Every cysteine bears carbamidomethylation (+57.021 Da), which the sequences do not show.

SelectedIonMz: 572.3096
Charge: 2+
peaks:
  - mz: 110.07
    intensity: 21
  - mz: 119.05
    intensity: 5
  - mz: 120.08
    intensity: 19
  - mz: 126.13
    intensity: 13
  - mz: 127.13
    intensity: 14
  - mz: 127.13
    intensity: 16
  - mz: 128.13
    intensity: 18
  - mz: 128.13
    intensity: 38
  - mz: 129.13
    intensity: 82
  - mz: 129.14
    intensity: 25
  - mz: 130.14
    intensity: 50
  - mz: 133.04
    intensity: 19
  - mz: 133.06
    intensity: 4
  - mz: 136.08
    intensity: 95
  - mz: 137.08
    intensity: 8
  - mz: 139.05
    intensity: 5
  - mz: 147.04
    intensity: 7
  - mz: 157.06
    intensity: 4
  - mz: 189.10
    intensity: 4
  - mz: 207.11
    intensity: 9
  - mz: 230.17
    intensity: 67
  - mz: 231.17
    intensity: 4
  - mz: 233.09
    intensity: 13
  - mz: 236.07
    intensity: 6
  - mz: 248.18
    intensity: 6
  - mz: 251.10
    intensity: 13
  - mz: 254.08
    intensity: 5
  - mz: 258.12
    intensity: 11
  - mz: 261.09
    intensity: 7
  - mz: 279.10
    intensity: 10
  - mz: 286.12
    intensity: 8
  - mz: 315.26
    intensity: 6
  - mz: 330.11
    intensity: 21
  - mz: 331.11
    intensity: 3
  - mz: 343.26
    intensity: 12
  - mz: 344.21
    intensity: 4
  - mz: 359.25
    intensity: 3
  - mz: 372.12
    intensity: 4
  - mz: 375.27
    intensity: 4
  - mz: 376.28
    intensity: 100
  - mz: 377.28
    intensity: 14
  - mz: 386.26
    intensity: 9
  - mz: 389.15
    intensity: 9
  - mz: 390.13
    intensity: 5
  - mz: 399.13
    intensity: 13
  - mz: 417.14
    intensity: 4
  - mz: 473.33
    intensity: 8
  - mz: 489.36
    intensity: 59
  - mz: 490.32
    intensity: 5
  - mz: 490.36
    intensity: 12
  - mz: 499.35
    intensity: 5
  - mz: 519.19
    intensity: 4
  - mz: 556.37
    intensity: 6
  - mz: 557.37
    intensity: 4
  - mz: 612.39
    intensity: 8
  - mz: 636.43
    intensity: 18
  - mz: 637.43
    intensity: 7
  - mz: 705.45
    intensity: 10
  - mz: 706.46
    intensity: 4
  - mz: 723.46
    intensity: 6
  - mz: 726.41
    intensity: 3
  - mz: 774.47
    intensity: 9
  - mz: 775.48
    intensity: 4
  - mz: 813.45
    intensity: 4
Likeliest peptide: KTLIT(ph)FVNK
Match confidence: toss-up, 45%
Lower-ranked matches: other (toss-up, 55%)
Observed mass: 1142.605 Da
Peaks accounted for:
147.04	y1
261.09	y2
230.17	b2
343.26	b3
129.13	y1-H2O
315.26	a3
120.08	immonium F

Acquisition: The sample was sourced from Mus musculus. The fragment scans are low resolution (about ±0.5 m/z).